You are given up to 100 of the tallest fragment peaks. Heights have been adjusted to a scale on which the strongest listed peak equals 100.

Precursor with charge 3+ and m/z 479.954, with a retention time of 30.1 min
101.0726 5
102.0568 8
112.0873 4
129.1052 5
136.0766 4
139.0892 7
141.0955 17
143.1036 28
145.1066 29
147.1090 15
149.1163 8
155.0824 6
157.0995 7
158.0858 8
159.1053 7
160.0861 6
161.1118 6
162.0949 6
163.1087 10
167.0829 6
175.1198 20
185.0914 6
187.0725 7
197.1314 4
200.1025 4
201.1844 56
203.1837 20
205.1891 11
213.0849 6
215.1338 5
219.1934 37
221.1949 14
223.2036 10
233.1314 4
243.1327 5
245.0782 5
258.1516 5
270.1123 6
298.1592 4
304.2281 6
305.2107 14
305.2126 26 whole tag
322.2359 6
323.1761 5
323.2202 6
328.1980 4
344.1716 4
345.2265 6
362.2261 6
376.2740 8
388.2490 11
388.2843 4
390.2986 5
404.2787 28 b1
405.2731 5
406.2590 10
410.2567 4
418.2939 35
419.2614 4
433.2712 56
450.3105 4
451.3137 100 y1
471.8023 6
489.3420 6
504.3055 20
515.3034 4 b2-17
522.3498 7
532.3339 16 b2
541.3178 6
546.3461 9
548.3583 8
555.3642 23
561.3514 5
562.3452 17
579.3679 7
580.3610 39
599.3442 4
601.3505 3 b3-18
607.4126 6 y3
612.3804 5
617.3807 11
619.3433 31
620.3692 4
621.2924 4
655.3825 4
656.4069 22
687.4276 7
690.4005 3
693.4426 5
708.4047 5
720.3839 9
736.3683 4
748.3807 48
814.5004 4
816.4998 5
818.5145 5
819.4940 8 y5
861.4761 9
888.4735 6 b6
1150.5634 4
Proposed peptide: [+304.2054]-VQSPDGVK[+304.2054]
Chance of being right: 0.90
Modified residues: an iTRAQ 8-plex tag on the N-terminus and an iTRAQ 8-plex tag on K8
Matched intensity: 17%
From protein: Nuclear protein localization protein 4 homolog (NPLOC4, Q8TAT6)
Taxon: Homo sapiens
Order not shown by the fragments: P4-D5

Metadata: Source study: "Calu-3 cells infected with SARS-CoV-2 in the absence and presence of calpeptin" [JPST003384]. This one is from Homo sapiens. The sample: strain: Calu-3; material: cells. The protease here was trypsin. Analysis was carried out on TripleTOF 5600.